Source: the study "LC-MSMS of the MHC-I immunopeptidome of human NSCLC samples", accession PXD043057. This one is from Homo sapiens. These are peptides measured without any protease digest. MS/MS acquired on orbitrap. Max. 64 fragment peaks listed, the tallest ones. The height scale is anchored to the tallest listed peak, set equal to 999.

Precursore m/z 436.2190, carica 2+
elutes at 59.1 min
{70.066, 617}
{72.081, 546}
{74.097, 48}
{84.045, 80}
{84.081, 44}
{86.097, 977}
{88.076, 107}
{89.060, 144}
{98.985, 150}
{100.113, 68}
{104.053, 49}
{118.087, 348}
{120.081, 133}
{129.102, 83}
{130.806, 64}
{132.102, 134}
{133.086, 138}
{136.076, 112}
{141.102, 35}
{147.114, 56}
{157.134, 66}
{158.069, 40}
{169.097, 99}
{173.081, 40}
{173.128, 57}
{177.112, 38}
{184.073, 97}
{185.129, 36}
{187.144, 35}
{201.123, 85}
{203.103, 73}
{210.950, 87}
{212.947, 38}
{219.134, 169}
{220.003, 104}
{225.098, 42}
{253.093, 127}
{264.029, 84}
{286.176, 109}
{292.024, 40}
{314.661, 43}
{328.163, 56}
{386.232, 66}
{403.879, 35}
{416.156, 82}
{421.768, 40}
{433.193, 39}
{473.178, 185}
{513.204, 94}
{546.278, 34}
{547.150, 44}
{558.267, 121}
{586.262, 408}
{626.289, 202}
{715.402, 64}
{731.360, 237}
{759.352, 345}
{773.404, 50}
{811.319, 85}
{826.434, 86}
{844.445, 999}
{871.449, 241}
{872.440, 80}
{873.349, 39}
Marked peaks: y1 at 118.09, y3 at 286.18, b2 at 253.09, b3 at 416.16, b4 at 473.18, b5 at 586.26, a2 at 225.10, a5 at 558.27, Imm-P at 70.07, Imm-V at 72.08, Imm-L/I at 86.10, Imm-Y at 136.08
Peptide: DHYGLPAV
Confidence: very high
Share of listed intensity explained: 40% | Bond coverage: 5 of 7 | Source protein: Nuclear receptor coactivator 4 (NCOA4, Q13772) | Species: Homo sapiens | Order taken from the database: D1-H2, P6-A7